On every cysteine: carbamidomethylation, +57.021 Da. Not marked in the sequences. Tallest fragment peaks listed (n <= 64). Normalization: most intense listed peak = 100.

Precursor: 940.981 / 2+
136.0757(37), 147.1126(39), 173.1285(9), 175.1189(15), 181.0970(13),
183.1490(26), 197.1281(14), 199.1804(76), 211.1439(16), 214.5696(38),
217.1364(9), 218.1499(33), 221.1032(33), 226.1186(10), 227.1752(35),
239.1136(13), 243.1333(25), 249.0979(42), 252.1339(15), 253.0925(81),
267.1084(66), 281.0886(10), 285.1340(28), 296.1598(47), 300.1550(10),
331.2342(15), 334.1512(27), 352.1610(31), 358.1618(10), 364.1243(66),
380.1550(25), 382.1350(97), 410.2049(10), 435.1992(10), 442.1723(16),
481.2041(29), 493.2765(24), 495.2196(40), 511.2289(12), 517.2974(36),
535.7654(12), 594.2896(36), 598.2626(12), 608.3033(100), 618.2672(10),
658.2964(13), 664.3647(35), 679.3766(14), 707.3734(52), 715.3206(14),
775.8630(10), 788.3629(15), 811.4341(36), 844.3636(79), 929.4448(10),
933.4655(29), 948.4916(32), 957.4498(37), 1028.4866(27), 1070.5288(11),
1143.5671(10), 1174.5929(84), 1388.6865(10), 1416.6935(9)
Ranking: {"IIEHDVPEHFFGELAK": 0.99}
Chemical formula: C88H129N21O25
Calculated monoisotopic mass: 1879.9468 Da
Explained intensity: 53%
Backbone bonds with an ion: 11 of 15
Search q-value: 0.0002
From protein: Elongation factor 3A (YEF3, P16521)
Observed mass: 1879.947 Da
Residues whose order the peaks leave open: E3-H4, P7-E8, G12-E13
Interpreted peaks: 147.1126 = y(1), 199.1804 = a(2), 218.1499 = y(2), 227.1752 = b(2), 300.1550 = internal-GEL, 331.2342 = y(3), 352.1610 = internal-HDV, 364.1243 = internal-EHD-H2O, 382.1350 = internal-EHD, 481.2041 = internal-EHDV, 493.2765 = b(4), 495.2196 = internal-IEHD, 511.2289 = internal-PEHF, 517.2974 = y(5), 535.7654 = b(9)^2, 608.3033 = b(5), 658.2964 = internal-PEHFF, 664.3647 = y(6), 679.3766 = a(6), 707.3734 = b(6), 715.3206 = internal-PEHFFG, 775.8630 = b(13)^2, 811.4341 = y(7), 933.4655 = b(8), 948.4916 = y(8), 1070.5288 = b(9), 1174.5929 = y(10), 1388.6865 = y(12)

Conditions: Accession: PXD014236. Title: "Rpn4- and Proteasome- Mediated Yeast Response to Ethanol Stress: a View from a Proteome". Sampled organism(s): Saccharomyces cerevisiae. Sample details: medium: YPD. enzyme=trypsin. Instrument: Q Exactive HF.